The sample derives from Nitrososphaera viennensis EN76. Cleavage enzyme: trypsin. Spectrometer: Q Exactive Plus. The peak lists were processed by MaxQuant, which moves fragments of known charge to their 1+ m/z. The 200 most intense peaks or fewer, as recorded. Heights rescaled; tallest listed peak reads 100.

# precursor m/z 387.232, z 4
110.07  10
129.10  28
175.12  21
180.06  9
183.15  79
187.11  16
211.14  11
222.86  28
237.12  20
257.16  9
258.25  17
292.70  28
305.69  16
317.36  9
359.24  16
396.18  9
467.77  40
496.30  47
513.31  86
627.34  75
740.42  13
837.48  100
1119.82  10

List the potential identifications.
  RLKDVPPIMHALR (confidence 99%)

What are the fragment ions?
110.07 H immonium, 175.12 y1, 183.15 PI-CO internal, 211.14 PI internal, 257.16 b4^2, 359.24 y3, 467.77 y8^2, 496.30 y4, 513.31 b4, 627.34 y5, 740.42 y6, 837.48 y7

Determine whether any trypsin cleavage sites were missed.
Yes, 2; the enzyme did not cut after R1 and K3.

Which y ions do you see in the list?
y1, y3, y4, y5, y6, y7 and y8.